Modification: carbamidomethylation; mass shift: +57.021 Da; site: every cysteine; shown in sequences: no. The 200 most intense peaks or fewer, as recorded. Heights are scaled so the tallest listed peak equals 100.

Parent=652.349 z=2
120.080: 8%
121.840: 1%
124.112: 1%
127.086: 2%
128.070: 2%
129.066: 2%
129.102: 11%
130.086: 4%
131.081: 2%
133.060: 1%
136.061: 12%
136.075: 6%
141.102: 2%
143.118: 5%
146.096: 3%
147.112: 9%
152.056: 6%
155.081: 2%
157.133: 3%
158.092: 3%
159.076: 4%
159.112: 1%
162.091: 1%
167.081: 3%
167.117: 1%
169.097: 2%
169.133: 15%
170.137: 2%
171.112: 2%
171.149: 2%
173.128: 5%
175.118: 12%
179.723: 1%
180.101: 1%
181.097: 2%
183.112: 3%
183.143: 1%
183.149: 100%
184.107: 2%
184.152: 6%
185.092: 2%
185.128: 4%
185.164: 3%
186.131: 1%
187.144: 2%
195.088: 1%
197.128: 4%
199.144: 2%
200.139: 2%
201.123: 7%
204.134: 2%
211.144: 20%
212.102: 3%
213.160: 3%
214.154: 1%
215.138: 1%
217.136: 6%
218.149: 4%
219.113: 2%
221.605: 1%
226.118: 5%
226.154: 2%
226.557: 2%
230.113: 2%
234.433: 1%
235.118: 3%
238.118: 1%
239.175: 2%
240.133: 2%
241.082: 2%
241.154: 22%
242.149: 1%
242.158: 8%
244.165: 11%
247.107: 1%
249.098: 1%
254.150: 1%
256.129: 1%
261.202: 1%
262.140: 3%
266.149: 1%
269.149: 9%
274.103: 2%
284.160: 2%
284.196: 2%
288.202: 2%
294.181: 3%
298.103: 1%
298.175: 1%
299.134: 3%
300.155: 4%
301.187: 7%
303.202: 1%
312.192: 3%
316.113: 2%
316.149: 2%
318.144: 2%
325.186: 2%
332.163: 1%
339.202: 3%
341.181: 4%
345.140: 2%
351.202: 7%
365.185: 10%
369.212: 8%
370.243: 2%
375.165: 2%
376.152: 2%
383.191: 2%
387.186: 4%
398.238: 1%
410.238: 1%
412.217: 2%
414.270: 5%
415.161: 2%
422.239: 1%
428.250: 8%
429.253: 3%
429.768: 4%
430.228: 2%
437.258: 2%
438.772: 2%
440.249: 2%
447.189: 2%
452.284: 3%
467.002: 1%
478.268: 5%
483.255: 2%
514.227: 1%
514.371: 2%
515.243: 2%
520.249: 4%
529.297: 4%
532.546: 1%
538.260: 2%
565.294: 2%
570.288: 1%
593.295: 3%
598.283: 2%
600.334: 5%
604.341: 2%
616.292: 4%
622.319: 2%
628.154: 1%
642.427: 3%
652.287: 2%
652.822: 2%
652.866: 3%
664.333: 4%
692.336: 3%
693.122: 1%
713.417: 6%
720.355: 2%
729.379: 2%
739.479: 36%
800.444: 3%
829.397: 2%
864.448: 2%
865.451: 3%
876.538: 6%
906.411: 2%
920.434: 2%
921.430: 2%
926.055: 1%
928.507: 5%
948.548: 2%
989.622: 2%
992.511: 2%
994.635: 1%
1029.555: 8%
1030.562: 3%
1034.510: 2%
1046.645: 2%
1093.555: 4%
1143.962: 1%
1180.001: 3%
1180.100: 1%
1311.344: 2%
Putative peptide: [Delta:H(2)C(2)]-AITGASLADIM[Oxidation]AK (prob. 90%)
Calculated monoisotopic mass: 1302.6853 Da; Bond coverage: 10 of 12; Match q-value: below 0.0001; Protein match: Large ribosomal subunit protein eL24 (RPL24, P83731); Location: 81-93; Protein's organism: Homo sapiens
Marked peaks:
y_1	147.112
y_2	218.149
y_3	365.185
y_4	478.268
y_5	593.295
y_6	664.333
y_8	864.448
y_10	992.511
y_11	1093.555
b_2	211.144
b_3	312.192
b_4	369.212
b_5	440.249
y_1-H2O	129.102
y_1-NH3	130.086
y_2-H2O	200.139
y_2-NH3	201.123
y_3-CH4SO	301.187
y_4-CH4SO	414.270
y_5-CH4SO	529.297
y_6-CH4SO	600.334
y_7-CH4SO	713.417
y_8-CH4SO	800.444
y_10-CH4SO	928.507
y_11-CH4SO	1029.555
b_3-H2O	294.181
b_4-H2O	351.202
b_5-H2O	422.239
a_2	183.149
a_3	284.196
int. TGA-H2O	212.102
int. TGA	230.113
int. LAD	300.155
int. IM[Oxidation]A	332.163
int. DIM[Oxidation]	376.152
int. SLAD	387.186
int. ADIM[Oxidation]	447.189
a_2 isotope	184.152
y_11-CH4SO isotope	1030.562

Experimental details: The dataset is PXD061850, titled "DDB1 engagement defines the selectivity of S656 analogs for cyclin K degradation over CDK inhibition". This sample is of Homo sapiens origin. Sample conditions: strain: OCI-AML5; material: cells. The protease here was trypsin. Tandem mass spectra were obtained on Q Exactive HF by means of HCD fragmentation.